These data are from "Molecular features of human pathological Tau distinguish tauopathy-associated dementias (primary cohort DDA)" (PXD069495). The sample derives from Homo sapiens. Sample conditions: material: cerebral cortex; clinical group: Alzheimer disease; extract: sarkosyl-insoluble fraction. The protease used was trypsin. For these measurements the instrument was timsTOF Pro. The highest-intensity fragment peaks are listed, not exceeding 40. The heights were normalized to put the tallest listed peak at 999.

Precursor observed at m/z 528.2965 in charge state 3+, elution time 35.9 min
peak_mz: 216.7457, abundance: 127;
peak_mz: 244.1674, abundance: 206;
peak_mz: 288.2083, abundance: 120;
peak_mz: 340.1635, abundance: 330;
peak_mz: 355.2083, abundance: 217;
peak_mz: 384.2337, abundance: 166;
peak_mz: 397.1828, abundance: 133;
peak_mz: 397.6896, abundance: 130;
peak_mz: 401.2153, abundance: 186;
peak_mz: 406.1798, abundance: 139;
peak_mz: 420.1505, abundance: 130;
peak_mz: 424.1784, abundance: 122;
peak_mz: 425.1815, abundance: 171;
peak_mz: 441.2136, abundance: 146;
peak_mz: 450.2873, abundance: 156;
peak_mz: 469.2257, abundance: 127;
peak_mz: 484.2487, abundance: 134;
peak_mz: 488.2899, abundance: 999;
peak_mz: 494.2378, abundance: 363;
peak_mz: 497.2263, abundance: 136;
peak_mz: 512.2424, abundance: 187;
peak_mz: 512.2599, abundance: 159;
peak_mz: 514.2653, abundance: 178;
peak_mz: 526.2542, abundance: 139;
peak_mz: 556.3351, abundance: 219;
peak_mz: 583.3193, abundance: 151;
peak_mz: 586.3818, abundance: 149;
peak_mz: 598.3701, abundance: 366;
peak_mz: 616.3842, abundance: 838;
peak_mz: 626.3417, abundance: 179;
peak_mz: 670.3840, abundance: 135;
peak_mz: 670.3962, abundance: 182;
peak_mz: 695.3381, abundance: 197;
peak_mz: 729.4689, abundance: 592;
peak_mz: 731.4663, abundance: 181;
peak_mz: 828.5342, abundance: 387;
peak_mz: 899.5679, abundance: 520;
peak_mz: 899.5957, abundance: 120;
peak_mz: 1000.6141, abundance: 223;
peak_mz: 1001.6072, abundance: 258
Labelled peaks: y2 +PK 244.1674 | y4 +PF 488.2899 | y5 +K 616.3842 | y6 +I 729.4689 | y7 +V 828.5342 | y8 +A 899.5679 | y8^2+ 450.2873 | y9 +T 1000.6141 | y12^2+ +PNQ 670.3962 | y10-17^2+ 556.3351 | internal PNQ 340.1635 | internal PNQT 441.2136
Possible sequences:
  ENPNQTAVIKPFPK	99%
Modified residues: none; Theoretical neutral mass: 1581.8515 Da; Precursor mass error: +10.2 ppm; Intensity explained: 50%; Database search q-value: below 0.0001; Protein: Metabotropic glutamate receptor 5 (GRM5, P41594); Protein positions: 941-954; Taxon: Homo sapiens; Measured neutral mass: 1581.868 Da; Order taken from the database: E1-N2, P3-Q5, P11-F12, P13-K14